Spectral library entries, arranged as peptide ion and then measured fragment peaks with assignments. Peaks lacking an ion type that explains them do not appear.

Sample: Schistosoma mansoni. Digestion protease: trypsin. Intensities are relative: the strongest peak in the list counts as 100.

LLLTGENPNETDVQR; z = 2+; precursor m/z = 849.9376
958.458	100 <y8>,
1258.566	49 <y11>,
1359.612	42 <y12>,
227.175	33 <b2>,
1072.503	31 <y9>,
199.181	25 <a2>,
1472.698	14 <y13>,
402.246	13 <y3>,
618.322	13 <y5>,
1201.546	12 <y10>,
175.119	10 <y1>,
215.139	8 <LT internal>,
861.407	7 <y7>,
1055.471	6 <y9-NH3>,
197.128	5 <LT-H2O internal>,
288.119	5 <TGE internal>,
941.433	5 <y8-NH3>,
402.162	4 <TGEN internal>,
303.178	4 <y2>,
340.260	4 <b3>,
187.144	4 <LT-CO internal>,
517.276	4 <y4>,
254.150	3 <LTG-H2O internal>,
328.223	3 <LLT internal>,
301.114	3 <GEN internal>,
747.363	3 <y6>,
1241.529	2 <y11-NH3>,
940.450	2 <y8-H2O>,
401.203	2 <LTGE internal>,
729.352	2 <y6-H2O>,
272.160	2 <LTG internal>,
441.308	2 <b4>,
159.076	2 <TG internal>,
244.092	1 <EN internal>,
158.092	1 <y1-NH3>,
341.146	1 <ENP internal>
P(correct): 0.99

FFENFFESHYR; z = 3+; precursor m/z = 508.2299
136.076	100 <imm. Y>,
120.081	27 <imm. F>,
110.072	13 <imm. H>,
410.182	6 <y9+++>,
838.385	5 <y6>,
562.273	4 <y4>,
691.316	4 <y5>,
267.149	3 <a2>,
175.119	2 <y1>,
985.452	2 <y7>
P(correct): 0.99